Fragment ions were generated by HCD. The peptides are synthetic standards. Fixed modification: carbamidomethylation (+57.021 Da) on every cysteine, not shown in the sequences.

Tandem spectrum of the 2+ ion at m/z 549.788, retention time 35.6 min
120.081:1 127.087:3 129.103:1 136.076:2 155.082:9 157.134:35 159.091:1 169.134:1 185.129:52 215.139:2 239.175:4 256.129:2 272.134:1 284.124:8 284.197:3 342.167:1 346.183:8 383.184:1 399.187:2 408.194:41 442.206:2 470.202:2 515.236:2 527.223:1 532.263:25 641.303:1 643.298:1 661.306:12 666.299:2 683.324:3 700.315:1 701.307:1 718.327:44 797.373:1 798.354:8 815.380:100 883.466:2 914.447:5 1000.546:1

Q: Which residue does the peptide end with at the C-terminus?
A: The residue is glycine (G).

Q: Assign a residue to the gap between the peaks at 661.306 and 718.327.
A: Difference 57.021, in line with glycine (G) (residue mass 57.021).

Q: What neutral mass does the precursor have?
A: M = (m/z − 1.00728) × 2 = 1097.561 Da.

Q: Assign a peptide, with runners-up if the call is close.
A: ALVPGEWGRGG
Reliability: 99%

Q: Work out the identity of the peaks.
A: 346.183 = y4, 532.263 = y5, 661.306 = y6, 718.327 = y7, 815.380 = y8, 408.194 = y8(2+), 914.447 = y9, 185.129 = b2, 284.197 = b3, 272.134 = y3-17, 515.236 = y5-17, 643.298 = y6-18, 700.315 = y7-18, 701.307 = y7-17, 797.373 = y8-18, 798.354 = y8-17, 399.187 = y8-18(2+), 157.134 = a2, 127.087 = internal PG-28, 155.082 = internal PG, 284.124 = internal PGE, 470.202 = internal PGEW, 527.223 = internal PGEWG, 683.324 = internal PGEWGR, 159.091 = immonium W

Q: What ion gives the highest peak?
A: The peak at m/z 815.380 is the ion y8, which here means the last 8 residues (PGEWGRGG), charge 1+.